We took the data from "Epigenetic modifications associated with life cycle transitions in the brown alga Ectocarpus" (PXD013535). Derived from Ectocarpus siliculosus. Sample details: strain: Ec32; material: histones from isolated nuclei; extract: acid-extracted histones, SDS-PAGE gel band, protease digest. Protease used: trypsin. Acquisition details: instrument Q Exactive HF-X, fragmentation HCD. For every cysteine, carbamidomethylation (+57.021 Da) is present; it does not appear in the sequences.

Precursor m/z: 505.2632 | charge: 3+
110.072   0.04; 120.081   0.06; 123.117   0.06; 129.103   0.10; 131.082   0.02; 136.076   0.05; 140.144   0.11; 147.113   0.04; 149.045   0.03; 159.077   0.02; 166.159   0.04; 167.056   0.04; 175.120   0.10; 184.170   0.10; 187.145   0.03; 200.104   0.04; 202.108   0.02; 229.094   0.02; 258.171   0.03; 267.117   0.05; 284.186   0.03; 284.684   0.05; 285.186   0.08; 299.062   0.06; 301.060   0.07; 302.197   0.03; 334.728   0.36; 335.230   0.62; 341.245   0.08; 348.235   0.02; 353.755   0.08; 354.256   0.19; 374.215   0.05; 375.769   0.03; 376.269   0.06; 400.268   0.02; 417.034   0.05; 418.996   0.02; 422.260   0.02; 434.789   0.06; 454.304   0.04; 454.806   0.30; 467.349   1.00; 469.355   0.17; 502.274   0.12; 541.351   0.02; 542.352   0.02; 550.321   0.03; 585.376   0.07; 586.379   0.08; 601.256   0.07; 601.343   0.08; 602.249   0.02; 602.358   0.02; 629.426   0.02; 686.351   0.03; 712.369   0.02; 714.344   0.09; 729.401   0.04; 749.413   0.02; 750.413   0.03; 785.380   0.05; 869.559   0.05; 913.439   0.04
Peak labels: y1 +R at 175.12 | y3 +AQ at 374.22 | y4 +Q at 502.27 | y5 +V at 601.34 | y6 +Q at 729.40 | b5 at 601.26 | b6 +L at 714.34 | b7 +A at 785.38 | b8 +Q at 913.44 | y6-NH3 at 712.37 | a6 at 686.35
Hits:
* ERDEALAQVQAQR: fairly confident, 90%
Modifications: none | Elemental formula: C61H104N22O23 | Precursor mass error: +2.2 ppm | Share of listed intensity explained: 13% | Protein match: Pre-mRNA-processing factor 19 (Esi_0089_0051, D7G8G6) | Position in protein: 127-139 | Organism: Ectocarpus siliculosus | Precursor neutral mass: 1512.768 Da